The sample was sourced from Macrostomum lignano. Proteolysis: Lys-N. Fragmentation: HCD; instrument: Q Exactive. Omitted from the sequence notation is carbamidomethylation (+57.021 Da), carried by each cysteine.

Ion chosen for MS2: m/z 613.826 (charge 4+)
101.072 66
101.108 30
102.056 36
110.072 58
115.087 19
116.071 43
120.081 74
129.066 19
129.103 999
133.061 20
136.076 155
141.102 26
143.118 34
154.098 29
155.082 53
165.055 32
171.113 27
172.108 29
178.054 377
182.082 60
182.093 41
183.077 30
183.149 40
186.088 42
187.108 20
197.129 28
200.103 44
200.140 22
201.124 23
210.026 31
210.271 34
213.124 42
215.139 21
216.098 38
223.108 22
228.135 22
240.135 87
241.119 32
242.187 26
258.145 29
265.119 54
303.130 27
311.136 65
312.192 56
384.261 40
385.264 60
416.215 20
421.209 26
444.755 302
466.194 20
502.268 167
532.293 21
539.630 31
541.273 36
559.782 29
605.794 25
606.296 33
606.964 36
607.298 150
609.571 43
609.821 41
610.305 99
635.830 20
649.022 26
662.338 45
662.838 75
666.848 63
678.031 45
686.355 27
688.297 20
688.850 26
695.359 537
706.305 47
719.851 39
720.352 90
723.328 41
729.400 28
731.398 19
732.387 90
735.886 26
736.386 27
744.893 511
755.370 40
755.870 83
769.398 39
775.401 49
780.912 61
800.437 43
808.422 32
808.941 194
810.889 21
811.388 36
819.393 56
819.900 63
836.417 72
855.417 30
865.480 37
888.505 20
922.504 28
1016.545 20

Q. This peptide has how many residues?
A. Its length is 22 residues.

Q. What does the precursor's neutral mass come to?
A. The m/z less the proton mass (1.00728), all multiplied by 4, is 2451.275 Da.

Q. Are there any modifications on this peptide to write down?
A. None.

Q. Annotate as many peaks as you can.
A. 101.108 = a1; 102.056 = Imm-E; 136.076 = Imm-Y; 143.118 = GI-CO internal; 171.113 = GI internal; 186.088 = AN internal; 197.129 = IT-H2O internal; 200.140 = NI-CO internal; 201.124 = y2-H2O; 215.139 = IT internal; 216.098 = TN internal; 228.135 = NI internal; 240.135 = b2-H2O; 241.119 = b2-NH3; 242.187 = IK internal; 258.145 = b2; 303.130 = STN internal; 416.215 = STNI internal; 421.209 = b3; 444.755 = y8 2+; 466.194 = YSTN internal; 502.268 = y9 2+; 532.293 = b9 2+; 539.630 = y15 3+; 559.782 = y10 2+; 609.571 = prec-NH3 4+; 609.821 = prec-NH3 4+ 13C; 610.305 = y11 2+; 649.022 = y18 3+; 666.848 = y12 2+; 678.031 = y19 3+; 686.355 = y13-H2O 2+; 695.359 = y13 2+; 706.305 = b6-NH3; 723.328 = b6; 729.400 = y6-NH3; 732.387 = y20 3+; 735.886 = y14-H2O 2+; 736.386 = y14-NH3 2+; 744.893 = y14 2+; 775.401 = y21 3+; 800.437 = y7-NH3; 808.422 = a7; 808.941 = y15 2+; 819.393 = b7-NH3; 836.417 = b7; 865.480 = y16 2+; 888.505 = y8; 922.504 = y17 2+; 1016.545 = y19 2+

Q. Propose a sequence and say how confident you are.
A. KEYSTNIKVGITDDAANRTRLS [0.99]

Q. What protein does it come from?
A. Histidine kinase/HSP90-like ATPase domain-containing protein (BOX15_Mlig026879g2, A0A267DKT5), residues 485 to 506 (not unique: other genes encoding it, 2).

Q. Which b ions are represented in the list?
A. b2, b3, b6, b7 and b9.

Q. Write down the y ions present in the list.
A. y8, y9, y10, y11, y12, y13, y14, y15, y16, y17, y18, y19, y20 and y21.

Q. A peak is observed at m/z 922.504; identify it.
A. You are looking at y17 2+ at m/z 922.504, which corresponds to the last 17 residues (NIKVGITDDAANRTRLS), charge 2+.